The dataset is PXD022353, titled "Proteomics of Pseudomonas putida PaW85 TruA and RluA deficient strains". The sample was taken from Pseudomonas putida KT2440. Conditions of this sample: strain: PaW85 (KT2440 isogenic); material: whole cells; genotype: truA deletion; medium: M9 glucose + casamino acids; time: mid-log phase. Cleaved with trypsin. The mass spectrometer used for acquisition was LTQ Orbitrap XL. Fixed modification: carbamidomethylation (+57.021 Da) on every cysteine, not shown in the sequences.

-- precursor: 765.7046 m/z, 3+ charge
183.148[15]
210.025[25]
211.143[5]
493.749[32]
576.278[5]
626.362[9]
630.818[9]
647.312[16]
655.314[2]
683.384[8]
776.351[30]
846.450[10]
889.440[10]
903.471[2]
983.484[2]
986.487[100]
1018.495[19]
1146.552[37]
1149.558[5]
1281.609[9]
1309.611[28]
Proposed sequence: RLQVEGYGDQYPIEANASER [0.95] / RIQVEGYGDQYPIEANASER [0.05]
The sequence fits with Ile and with Leu.
Theoretical neutral mass: 2294.0927 Da
Mass error: -0.3 ppm
Intensity explained: 88%
Bonds covered: 11 of 19
Precursor neutral mass: 2294.092 Da
Matched peaks for the leading candidate:
| m/z | ion |
|---|---|
| 576.28 | y5 |
| 647.31 | y6 |
| 776.35 | y7 |
| 889.44 | y8 |
| 986.49 | y9 |
| 493.75 | y9++ |
| 1149.56 | y10 |
| 626.36 | b5 |
| 683.38 | b6 |
| 846.45 | b7 |
| 903.47 | b8 |
| 1018.50 | b9 |
| 1146.55 | b10 |
| 1309.61 | b11 |
| 655.31 | b11++ |
| 183.15 | internal PI-CO |
| 211.14 | internal PI |